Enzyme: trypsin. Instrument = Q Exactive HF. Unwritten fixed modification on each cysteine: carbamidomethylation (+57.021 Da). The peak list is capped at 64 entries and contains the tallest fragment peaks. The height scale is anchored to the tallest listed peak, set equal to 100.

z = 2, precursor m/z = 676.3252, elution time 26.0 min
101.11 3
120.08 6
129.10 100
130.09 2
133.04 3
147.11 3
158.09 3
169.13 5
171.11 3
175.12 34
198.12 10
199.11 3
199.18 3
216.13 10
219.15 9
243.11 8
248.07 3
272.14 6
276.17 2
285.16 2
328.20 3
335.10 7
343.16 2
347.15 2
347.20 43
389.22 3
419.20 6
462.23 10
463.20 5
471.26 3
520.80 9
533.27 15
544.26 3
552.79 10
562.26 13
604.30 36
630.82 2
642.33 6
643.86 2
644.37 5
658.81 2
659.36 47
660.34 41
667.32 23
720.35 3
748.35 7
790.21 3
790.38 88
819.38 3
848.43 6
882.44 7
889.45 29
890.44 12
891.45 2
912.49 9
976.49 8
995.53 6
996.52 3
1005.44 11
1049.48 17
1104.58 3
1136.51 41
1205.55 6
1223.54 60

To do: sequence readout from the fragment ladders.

Converting the precursor at m/z 676.3252 (2+) to neutral mass gives 1350.636 Da.

With water plus a proton (19.018) as the starting point, the y ladder from the C-terminus reads:
y1 175.12: +156.10 = R
y2 276.17: +101.05 = T
y3 347.20: +71.03 = A
y4 462.23: +115.03 = D
y5 533.27: +71.04 = A
y6 604.30: +71.03 = A
y7 790.38: +186.08 = W
y8 889.45: +99.07 = V
y9 1049.48: +160.03 = C(+57.02)
y10 1136.51: +87.03 = S
y11 1223.54: +87.03 = S
MH+ minus the last y ion: 128.10 = K

The b series goes from the N-terminus, and its starting value is a proton (1.007):
b2 216.13: +215.12 = a gap consistent with K + S
b4 463.20: +247.07 = a gap consistent with C(+57.02) + S
b5 562.26: +99.06 = V
b6 748.35: +186.09 = W
b7 819.38: +71.03 = A
b(n) 1005.44: +186.06 = a gap consistent with W, or A + D, or E + G
Step from the last b ion to MH+ less water: 328.19 = a gap, left open

The matched peptide reads KSSCVWAADATR and has a calculated mass of 1350.635 Da.

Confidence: 0.99
Peak identities:
y7+ 790.38
y11+ 1223.54
y3+ 347.20
y10+ 1136.51
y6+ 604.30
y1+ 175.12
y8+ 889.45
precursor-H2O++ 667.32
y9+ 1049.48
y5+ 533.27
b5+ 562.26
b9+ 1005.44
b2-H2O+ 198.12
b2+ 216.13
y4+ 462.23
int(SSC) 335.10
b6+ 748.35
b4+ 463.20
y1-NH3+ 158.09
int(SC) 248.07
a1+ 101.11
a6+ 720.35
b7+ 819.38
b2-NH3+ 199.11
C(cam) immonium 133.04
y2+ 276.17
b3-H2O+ 285.16